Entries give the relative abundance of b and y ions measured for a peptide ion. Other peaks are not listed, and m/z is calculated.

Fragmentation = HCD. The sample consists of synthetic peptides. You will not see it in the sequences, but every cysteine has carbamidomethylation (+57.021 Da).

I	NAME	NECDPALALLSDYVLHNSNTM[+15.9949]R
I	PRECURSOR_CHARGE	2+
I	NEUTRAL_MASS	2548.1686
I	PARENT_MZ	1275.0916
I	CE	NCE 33
#ProductMz	INTENSITY	ion
175.119	100.0	y1
244.093	89.7	b2
624.277	25.2	y5
738.320	34.5	y6
875.379	55.1	y7
988.463	53.5	y8
1016.020	20.7	y18++
1087.531	20.2	y9
1250.595	35.9	y10
1452.654	28.6	y12
1565.738	29.0	y13
1678.822	21.0	y14
1749.859	22.0	y15
END

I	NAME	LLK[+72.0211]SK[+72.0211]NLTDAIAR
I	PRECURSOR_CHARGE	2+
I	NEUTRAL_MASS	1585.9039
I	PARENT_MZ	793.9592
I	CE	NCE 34
#ProductMz	INTENSITY	ion
175.119	13.4	y1
227.175	6.2	b2
246.156	12.2	y2
359.240	4.5	y3
427.292	23.2	b3
430.277	26.3	y4
514.324	3.1	b4
537.301	1.1	y9++
545.304	10.1	y5
646.352	25.7	y6
680.875	6.8	y11++
759.436	17.2	y7
828.483	1.5	b6
873.479	43.1	y8
941.567	1.1	b7
1073.595	32.6	y9
1160.627	100.0	y10
1360.743	34.4	y11
END

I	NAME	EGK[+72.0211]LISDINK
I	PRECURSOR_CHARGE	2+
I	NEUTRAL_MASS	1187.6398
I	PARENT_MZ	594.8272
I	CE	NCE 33
#ProductMz	INTENSITY	ion
147.113	18.9	y1
187.071	3.8	b2
261.156	55.7	y2
374.240	23.7	y3
387.187	72.2	b3
489.267	16.3	y4
500.271	9.4	b4
501.795	4.0	y8++
576.299	100.0	y5
613.356	1.5	b5
689.383	92.5	y6
802.467	73.0	y7
1002.583	3.9	y8
1059.604	1.9	y9
END

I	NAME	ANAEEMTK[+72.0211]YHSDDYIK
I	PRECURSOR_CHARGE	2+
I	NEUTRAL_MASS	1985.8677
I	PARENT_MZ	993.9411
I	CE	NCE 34
#ProductMz	INTENSITY	ion
147.113	33.8	y1
186.087	100.0	b2
257.124	42.3	b3
260.197	22.0	y2
386.167	13.9	b4
423.260	14.8	y3
515.210	8.8	b5
538.287	18.4	y4
653.314	12.3	y5
671.320	4.3	y10++
725.301	5.1	b12++
740.346	34.5	y6
801.361	5.3	y12++
877.405	53.0	y7
1040.468	37.5	y8
1110.477	4.6	b9
1240.584	24.1	y9
1341.632	30.7	y10
1472.673	13.4	y11
1564.622	6.6	b13
1601.715	10.2	y12
1730.758	4.3	y13
END

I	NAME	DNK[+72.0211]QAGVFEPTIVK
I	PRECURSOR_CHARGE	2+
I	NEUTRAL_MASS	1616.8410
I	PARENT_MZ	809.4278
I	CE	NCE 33
#ProductMz	INTENSITY	ion
147.113	18.4	y1
230.077	16.5	b2
246.181	20.4	y2
359.265	9.2	y3
417.242	1.3	y7++
430.193	94.7	b3
460.313	3.6	y4
557.366	100.0	y5
558.252	7.1	b4
629.289	8.8	b5
630.299	2.3	b11++
686.310	1.2	b6
686.408	13.3	y6
694.893	1.5	y12++
785.379	2.5	b7
833.477	42.6	y7
932.447	1.2	b8
932.545	13.5	y8
989.567	71.4	y9
1060.604	71.5	y10
1188.662	22.8	y11
1388.778	2.4	y12
END